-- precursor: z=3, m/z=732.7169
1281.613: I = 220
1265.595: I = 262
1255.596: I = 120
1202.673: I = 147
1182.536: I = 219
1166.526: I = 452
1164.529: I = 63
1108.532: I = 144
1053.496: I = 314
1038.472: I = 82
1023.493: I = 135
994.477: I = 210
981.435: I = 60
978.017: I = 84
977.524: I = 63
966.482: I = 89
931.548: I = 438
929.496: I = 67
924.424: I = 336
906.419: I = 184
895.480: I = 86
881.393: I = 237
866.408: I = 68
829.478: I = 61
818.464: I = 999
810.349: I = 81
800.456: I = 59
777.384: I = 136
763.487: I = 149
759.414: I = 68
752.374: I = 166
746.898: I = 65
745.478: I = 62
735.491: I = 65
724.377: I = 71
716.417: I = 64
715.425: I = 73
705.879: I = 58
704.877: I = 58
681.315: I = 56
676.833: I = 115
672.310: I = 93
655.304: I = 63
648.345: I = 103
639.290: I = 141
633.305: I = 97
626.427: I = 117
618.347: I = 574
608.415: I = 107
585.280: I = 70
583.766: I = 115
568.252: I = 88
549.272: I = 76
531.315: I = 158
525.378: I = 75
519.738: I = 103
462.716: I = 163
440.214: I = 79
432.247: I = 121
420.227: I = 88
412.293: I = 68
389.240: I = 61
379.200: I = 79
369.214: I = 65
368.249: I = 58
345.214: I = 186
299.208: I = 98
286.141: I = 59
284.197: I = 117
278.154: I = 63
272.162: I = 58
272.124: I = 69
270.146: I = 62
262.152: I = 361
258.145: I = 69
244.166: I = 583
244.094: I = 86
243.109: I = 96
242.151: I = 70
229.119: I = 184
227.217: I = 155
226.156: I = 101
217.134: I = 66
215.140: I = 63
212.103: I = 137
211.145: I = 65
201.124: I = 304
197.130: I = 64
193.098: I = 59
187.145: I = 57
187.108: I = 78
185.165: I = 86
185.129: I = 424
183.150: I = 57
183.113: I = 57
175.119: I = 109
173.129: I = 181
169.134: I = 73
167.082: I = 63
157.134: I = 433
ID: GANPGFHEAIGDVLSLSVSTPK
P(correct): 99%
Matched intensity: 40% | Neutral mass: 2195.129 Da
Peak annotations:
y2-H2O 226.156
internal AIG 242.151
b3 243.109
y2 244.166
internal GDV 272.124
internal IGD 286.141
y3 345.214
y4 432.247
y5 531.315
internal PGFHE 568.252
b12^2 583.766
y6 618.347
b13^2 633.305
internal PGFHEA 639.290
b7 681.315
y8-H2O 800.456
b8 810.349
y8 818.464
b9 881.393
y9 931.548
a10 966.482
y19^2 977.524
b10 994.477
b12 1166.526
y12 1202.673
b13 1265.595

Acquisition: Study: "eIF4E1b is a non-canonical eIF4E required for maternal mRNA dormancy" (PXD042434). Species: Danio rerio. The sample was digested using trypsin. Method used for fragmentation: HCD.